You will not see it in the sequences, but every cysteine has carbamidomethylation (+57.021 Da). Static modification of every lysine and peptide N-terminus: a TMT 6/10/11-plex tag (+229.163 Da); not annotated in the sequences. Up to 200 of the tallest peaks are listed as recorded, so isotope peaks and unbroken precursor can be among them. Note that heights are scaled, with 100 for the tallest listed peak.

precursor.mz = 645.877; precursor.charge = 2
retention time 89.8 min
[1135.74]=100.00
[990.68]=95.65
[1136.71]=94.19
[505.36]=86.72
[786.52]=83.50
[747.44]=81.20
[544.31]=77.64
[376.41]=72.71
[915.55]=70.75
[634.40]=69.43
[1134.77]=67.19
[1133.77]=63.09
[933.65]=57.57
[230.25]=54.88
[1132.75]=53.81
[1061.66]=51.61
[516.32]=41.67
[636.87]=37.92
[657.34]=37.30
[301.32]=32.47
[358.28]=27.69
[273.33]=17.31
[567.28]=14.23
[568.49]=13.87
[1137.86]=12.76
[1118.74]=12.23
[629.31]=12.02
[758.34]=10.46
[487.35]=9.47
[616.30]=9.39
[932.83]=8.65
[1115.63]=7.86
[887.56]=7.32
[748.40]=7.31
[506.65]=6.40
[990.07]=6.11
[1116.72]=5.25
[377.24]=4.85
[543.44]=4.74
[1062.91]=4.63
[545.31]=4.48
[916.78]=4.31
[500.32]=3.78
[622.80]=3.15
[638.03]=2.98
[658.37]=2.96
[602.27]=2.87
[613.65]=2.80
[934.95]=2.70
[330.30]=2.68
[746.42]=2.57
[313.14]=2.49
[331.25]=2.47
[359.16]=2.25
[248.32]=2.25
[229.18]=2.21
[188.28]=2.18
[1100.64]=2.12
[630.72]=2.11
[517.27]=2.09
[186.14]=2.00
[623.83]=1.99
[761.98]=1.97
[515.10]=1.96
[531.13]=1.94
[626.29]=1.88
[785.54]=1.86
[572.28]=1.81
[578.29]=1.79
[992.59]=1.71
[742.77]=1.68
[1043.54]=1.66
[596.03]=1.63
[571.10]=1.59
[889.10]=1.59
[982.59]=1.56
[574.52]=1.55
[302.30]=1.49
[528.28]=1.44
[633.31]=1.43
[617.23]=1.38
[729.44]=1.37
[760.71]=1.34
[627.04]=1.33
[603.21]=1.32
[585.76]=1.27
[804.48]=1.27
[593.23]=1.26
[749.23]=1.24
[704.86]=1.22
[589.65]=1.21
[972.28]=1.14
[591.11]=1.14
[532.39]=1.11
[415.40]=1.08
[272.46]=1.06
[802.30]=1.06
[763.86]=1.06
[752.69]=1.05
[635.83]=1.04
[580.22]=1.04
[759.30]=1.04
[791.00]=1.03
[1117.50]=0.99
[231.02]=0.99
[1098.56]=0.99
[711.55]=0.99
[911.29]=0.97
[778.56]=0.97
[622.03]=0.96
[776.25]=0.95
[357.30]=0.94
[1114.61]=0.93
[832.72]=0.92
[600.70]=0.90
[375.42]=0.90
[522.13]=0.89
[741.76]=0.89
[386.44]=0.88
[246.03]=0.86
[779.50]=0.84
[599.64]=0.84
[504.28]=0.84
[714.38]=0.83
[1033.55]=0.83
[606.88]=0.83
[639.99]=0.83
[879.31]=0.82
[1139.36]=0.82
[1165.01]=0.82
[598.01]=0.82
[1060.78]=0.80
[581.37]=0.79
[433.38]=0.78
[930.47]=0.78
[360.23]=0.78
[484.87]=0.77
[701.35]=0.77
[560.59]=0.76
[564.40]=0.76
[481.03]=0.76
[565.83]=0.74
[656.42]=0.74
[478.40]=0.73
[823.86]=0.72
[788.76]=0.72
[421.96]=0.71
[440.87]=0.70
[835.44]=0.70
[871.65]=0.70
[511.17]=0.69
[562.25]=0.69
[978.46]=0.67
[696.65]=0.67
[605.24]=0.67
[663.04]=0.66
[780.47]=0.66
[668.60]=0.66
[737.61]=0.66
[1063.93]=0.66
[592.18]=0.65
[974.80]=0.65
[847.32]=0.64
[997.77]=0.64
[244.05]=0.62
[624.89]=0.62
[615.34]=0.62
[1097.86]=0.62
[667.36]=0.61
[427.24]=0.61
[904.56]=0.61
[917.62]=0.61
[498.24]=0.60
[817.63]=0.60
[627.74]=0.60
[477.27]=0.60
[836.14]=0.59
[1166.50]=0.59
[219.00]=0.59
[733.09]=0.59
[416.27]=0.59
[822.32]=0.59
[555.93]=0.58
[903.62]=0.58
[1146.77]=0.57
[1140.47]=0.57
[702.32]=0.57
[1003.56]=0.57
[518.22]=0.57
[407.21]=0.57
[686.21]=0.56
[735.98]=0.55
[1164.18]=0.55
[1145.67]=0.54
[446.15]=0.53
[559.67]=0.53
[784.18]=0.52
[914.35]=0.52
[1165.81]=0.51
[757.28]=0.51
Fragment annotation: 376.41 y1 | 505.36 y2 | 634.40 y3 | 747.44 y4 | 933.65 y5 | 990.68 y6 | 301.32 b1 | 358.28 b2 | 544.31 b3 | 657.34 b4 | 786.52 b5 | 915.55 b6 | 487.35 y2-H2O | 616.30 y3-H2O | 273.33 a1 | 330.30 a2 | 516.32 a3 | 629.31 a4 | 887.56 a6 | 636.87 precursor-H2O²⁺ | 359.16 b2 13C | 377.24 y1 13C | 545.31 b3 13C | 617.23 y3-H2O 13C | 658.37 b4 13C | 748.40 y4 13C
Top hit: AGWLEEK
Chance of being right: 0.99
Other contenders: none
Modifications: only the fixed ones
Elemental formula: C54[13C]8H97N11[15N]2O16
Share of listed intensity explained: 56%
Bonds covered: 6 of 6
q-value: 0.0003
Source protein: Transcription initiation factor TFIID subunit 15 (PAPYR_3551, A0ABQ8ULV8)
Protein positions: 93-99
Taxon: Paratrimastix pyriformis
Observed mass: 1289.739 Da

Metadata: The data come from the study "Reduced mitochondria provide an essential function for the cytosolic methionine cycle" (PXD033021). Sample source (organism): Paratrimastix pyriformis. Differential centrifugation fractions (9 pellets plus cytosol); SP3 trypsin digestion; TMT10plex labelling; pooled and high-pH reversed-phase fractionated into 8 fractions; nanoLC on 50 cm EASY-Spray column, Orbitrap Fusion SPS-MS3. Sample details: material: cells; tmt channels: differential centrifugation subcellular fractions (LOPIT). Protease for the digest: trypsin. The mass spectrometer used was Orbitrap Fusion, with CID as the fragmentation method. MS2 resolution: low (0.5 m/z tolerance).